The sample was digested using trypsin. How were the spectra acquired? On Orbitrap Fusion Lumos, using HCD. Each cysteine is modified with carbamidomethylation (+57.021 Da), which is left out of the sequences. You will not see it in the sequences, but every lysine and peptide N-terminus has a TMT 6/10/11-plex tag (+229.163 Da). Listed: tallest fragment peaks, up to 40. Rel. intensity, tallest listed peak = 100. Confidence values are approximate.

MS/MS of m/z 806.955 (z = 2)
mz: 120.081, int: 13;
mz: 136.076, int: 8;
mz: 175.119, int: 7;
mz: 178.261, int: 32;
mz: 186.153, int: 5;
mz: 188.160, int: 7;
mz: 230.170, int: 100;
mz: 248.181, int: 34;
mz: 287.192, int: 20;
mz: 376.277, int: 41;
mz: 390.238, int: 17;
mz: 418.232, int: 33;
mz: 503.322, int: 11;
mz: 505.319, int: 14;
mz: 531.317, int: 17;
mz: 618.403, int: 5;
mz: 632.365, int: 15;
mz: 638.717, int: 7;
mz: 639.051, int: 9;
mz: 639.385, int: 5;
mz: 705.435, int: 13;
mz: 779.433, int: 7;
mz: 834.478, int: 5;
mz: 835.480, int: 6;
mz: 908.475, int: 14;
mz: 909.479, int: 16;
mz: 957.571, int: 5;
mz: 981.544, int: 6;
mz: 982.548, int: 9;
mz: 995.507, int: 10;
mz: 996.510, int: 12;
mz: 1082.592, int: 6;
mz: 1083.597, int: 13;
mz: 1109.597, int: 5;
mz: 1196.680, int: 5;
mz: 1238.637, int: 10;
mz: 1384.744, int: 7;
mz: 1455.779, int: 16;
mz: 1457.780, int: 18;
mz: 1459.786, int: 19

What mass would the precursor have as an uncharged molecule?
Multiplying (m/z − 1.00728) by 2 gives a neutral mass of 1611.895 Da.

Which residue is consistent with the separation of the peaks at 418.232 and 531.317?
A residue mass of 113.084, that of leucine or isoleucine (L/I), matches the observed gap of 113.085.

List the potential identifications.
GMITFESLEK - 99%

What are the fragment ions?
120.081 -> Imm-F, 230.170 -> tag ion, 287.192 -> b1, 376.277 -> y1, 390.238 -> a2, 418.232 -> b2, 503.322 -> a3, 505.319 -> y2, 531.317 -> b3, 618.403 -> y3, 632.365 -> b4, 705.435 -> y4, 779.433 -> b5, 834.478 -> y5, 908.475 -> b6, 909.479 -> b6 iso1, 981.544 -> y6, 995.507 -> b7, 996.510 -> b7 iso1, 1082.592 -> y7

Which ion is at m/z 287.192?
Peak m/z 287.192 -> b1: the first residue (G), charge 1+.

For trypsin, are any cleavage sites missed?
It has none.

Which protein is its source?
Putative transmembrane protein C9orf46 like protein (H671_3g11317, A0A061IAA8), residues 140 to 149 (other genes whose proteins hold it: 1).